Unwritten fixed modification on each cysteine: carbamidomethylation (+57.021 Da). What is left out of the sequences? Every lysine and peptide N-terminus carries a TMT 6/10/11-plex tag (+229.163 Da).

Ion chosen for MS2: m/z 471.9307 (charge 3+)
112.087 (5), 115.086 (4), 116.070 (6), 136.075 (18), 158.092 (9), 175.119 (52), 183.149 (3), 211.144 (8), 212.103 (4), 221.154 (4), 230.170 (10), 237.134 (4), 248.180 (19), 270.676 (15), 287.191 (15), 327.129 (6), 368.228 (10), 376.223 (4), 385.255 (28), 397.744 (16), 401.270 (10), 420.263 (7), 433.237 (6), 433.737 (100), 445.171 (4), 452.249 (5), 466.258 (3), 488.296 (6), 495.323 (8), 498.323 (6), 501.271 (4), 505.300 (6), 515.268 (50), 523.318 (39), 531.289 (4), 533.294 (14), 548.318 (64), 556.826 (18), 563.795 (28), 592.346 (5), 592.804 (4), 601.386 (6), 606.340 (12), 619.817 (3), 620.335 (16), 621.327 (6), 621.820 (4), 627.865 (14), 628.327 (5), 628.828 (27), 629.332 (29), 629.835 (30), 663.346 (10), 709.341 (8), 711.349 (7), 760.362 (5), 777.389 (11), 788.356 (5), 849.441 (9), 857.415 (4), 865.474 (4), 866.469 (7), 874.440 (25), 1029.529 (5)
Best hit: GPRPNDYPLR, probability 99%
Chemical formula: C60[13C]4H101N18[15N]O17; Share of listed intensity explained: 64%; Bonds covered: 8 of 9; Measured neutral mass: 1412.770 Da; Residues the ladder does not order: P2-R3
Identified fragments:
112.087 → imm. R-NH3
136.075 → imm. Y
158.092 → y1-NH3
175.119 → y1
183.149 → int(PL-CO)
211.144 → int(PL)
212.103 → int(PN)
230.170 → tag ion
270.676 → b3^2
287.191 → b1
327.129 → int(PND)
368.228 → y3-NH3
376.223 → b5^2
385.255 → y3
433.737 → b6^2
466.258 → precursor-NH3^3
515.268 → b7^2
523.318 → b3-NH3
531.289 → y4-NH3
548.318 → y4
563.795 → b8^2
620.335 → b9^2
663.346 → y5
760.362 → y6-NH3
777.389 → y6
849.441 → b6-NH3
857.415 → y7-NH3
866.469 → b6
874.440 → y7
1029.529 → b7

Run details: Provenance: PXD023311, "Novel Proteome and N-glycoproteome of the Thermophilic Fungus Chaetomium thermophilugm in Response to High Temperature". Derived from Thermochaetoides thermophila. Sample conditions: strain: CGMCC 3.17990; material: mycelium; medium: CCM medium; time: 3 days growth; temperature: 30, 50 and 55 °C mixed in one TMT set; fraction: 13. Proteins were digested with trypsin. For these measurements the instrument was Q Exactive Plus and fragmentation was done by HCD.